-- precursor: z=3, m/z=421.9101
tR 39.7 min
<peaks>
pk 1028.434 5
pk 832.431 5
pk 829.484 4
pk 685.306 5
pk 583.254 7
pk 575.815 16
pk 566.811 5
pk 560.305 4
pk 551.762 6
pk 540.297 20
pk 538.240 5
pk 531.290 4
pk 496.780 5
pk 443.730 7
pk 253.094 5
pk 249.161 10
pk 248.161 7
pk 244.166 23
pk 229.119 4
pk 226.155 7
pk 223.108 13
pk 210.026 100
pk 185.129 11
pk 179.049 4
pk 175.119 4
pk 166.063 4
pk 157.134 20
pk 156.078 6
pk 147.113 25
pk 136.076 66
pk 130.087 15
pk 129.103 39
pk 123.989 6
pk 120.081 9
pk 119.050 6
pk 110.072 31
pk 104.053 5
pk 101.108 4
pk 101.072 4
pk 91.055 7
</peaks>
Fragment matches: y1 +K 147.113, y2 +T 248.161, y5 +PSQ 560.305, y7 +LR 829.484, y8 2+ +Y 496.780, y9 2+ +S 540.297, y10 2+ +A 575.815, b2 +LA 185.129, y1-H2O 129.103, y1-NH3 130.087, y9-H2O 2+ 531.290, y10-H2O 2+ 566.811, a2 157.134, a3 244.166, immonium Q 101.072, immonium K 101.108, immonium Y 136.076
Shortlist:
1. LASYLRPSQTK, probability 0.99
Mods: none
Formula: C56H94N16O17
Calculated mass: 1262.6983 Da
Precursor mass error: +8.0 ppm
Intensity explained: 51%
Cleavages seen: 7 of 10
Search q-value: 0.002
Source protein: Caspase-3 (NEMVEDRAFT_v1g234845, A7S364)
Position in protein: 82-92
Species: Nematostella vectensis
Cleavage: one end was not made by the enzyme
Residues whose order the peaks leave open: L5-R6, P7-Q9

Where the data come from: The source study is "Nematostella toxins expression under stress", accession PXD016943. The sample was obtained from Nematostella vectensis. The sample: material: whole polyps (3 females pooled); strain: North Carolina population; treatment: control (20 °C, normal conditions). Proteolytic enzyme: trypsin. Mass spectrometer Q Exactive, fragmentation HCD.